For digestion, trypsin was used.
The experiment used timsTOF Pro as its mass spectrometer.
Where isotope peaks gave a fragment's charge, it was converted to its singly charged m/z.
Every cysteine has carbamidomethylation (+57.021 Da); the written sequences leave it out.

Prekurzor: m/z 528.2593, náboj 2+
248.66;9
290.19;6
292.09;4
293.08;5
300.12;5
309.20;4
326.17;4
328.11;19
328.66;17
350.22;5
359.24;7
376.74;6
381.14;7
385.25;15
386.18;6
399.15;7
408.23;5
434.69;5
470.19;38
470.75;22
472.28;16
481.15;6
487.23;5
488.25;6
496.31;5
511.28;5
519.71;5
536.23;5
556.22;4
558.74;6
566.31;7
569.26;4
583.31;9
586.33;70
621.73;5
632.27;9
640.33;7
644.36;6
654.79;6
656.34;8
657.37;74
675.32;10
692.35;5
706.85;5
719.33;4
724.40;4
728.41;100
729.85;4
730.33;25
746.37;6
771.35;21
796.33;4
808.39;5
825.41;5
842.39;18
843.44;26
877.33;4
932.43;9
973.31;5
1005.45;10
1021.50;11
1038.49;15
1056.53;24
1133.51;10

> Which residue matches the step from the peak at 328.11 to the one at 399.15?
Gap 71.04: alanine (A), residue mass 71.04.

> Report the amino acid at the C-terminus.
R, arginine.

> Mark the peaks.
300.12 = a3, 328.11 = b3, 381.14 = b4-H2O, 399.15 = b4, 470.19 = b5, 470.75 = y9^2, 586.33 = y5, 640.33 = y6-NH3, 657.37 = y6, 728.41 = y7, 825.41 = y8-H2O, 843.44 = y8

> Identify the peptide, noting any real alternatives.
* DPDAANSPIR (confidence 99%)